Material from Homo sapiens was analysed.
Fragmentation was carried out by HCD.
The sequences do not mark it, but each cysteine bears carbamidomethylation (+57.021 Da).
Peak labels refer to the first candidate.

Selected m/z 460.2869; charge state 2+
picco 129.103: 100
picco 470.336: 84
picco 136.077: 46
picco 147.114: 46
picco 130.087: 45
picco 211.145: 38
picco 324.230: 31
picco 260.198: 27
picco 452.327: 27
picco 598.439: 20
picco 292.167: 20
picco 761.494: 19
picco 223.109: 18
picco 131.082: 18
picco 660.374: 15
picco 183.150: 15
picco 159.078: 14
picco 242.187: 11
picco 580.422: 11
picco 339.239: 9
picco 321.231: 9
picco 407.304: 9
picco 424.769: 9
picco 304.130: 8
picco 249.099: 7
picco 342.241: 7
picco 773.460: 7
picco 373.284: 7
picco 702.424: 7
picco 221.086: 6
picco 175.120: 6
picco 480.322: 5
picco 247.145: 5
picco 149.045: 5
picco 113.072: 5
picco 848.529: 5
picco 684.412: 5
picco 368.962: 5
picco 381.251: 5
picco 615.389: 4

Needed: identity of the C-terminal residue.
K, lysine.

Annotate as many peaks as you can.
147.11 → y1
260.20 → y2
373.28 → y3
470.34 → y4
761.49 → y6
381.25 → y6(2+)
848.53 → y7
424.77 → y7(2+)
159.08 → b2
660.37 → b6
773.46 → b7
129.10 → y1-H2O
130.09 → y1-NH3
242.19 → y2-H2O
452.33 → y4-H2O
304.13 → b3-H2O
131.08 → a2
183.15 → int. PL-CO
211.15 → int. PL
292.17 → int. YK
324.23 → int. PLL
339.24 → int. KPL
136.08 → Imm-Y

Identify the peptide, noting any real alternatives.
ASYKPLLK
Confidence in the match: high

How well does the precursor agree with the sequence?
m/z calculated: 460.2842. Resulting error: +5.9 ppm.

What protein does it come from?
Sec1 family domain-containing protein 2 (SCFD2, Q8WU76), residues 570 to 577.